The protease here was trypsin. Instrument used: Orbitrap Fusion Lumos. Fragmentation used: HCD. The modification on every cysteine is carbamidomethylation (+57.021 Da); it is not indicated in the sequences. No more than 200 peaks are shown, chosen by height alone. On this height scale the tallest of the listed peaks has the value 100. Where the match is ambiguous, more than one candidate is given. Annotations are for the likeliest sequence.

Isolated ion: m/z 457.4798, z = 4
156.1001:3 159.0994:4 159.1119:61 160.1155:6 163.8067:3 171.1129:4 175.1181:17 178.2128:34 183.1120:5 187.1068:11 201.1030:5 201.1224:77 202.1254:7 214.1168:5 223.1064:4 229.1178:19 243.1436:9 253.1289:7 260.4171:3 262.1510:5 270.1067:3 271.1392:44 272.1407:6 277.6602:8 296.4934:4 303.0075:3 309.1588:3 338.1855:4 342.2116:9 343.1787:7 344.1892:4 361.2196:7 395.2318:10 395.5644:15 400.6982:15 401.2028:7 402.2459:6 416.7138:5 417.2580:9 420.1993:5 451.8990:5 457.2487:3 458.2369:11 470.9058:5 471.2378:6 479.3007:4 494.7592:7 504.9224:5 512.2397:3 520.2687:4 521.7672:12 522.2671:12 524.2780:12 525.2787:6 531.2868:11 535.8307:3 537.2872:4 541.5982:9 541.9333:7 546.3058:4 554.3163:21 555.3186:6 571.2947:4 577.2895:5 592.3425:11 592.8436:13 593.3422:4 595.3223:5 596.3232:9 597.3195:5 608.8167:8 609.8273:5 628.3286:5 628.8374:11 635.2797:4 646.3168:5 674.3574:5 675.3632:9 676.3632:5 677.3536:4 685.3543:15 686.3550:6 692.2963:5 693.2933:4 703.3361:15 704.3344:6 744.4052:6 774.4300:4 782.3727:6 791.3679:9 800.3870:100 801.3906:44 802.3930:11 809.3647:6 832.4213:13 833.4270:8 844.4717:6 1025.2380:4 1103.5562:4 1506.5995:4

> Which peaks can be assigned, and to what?
a2 (159.1119), a2 M+1 (160.1155), y1 (175.1181), b2 (187.1068), y3(2+) (277.6602), y4(2+) (343.1787), y5(2+) (416.7138), y2 (417.2580), b8(2+) (420.1993), y10(3+) (451.8990), y11(3+) (470.9058), y11(3+) M+1 (471.2378), y7(2+) (494.7592), y3-17 (537.2872), y3 (554.3163), y3 M+1 (555.3186), y9(2+) (608.8167), y10(2+) (677.3536), y4 (685.3543), y4 M+1 (686.3550), y5 (832.4213), y5 M+1 (833.4270), y8 (1103.5562)

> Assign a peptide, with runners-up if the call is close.
#1 SVETGHLDGVFMHK(+114.04)R [99%]
Further peaks fit a co-eluting peptide: LYRPGSVAYVSR (3+, m/z 456.59): y2 (262.1510), y3 (361.2196), y4 (524.2780), y5 (595.3223), b6 (674.3574)